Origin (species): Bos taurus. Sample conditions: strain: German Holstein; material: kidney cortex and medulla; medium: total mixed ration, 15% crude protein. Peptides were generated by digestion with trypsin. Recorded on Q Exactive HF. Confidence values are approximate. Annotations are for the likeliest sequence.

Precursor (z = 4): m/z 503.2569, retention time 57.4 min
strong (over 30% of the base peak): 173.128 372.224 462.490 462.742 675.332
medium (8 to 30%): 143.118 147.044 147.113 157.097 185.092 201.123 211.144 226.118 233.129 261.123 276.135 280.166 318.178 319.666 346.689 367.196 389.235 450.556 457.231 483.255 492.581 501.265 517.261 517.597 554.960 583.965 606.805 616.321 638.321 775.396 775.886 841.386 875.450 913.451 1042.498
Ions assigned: y1 +K 147.113 | y4 +PGA 372.224 | y5 +E 501.265 | y6 +H 638.321 | y6 2+ 319.666 | y9 +GAF 913.451 | y9 2+ 457.231 | y10 +E 1042.498 | y12 2+ +GI 606.805 | y13 2+ +H 675.332 | y13 3+ 450.556 | y15 2+ +SI 775.396 | y15 3+ 517.261 | y16 3+ +L 554.960 | y17 2+ +S 875.450 | y17 3+ 583.965 | y18 3+ +P 616.321 | y18 4+ 462.490 | b2 +YP 261.123 | y2-NH3 201.123 | y5-H2O 483.255 | a2 233.129 | int(PS-CO) 157.097 | int(PS) 185.092 | int(PGA) 226.118 | int(GAF) 276.135 | y18 4+ 13C 462.742 | y15 3+ 13C 517.597
Best hit: YPSLSIHGIEGAFHEPGAK
Confidence: 99%
Could also be: none
Modified residues: none
Formula: C92H136N24O27
Precursor error: -1.1 ppm
Intensity explained: 76%
Bond coverage: 12 of 18
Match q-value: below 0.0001
Species: Bos taurus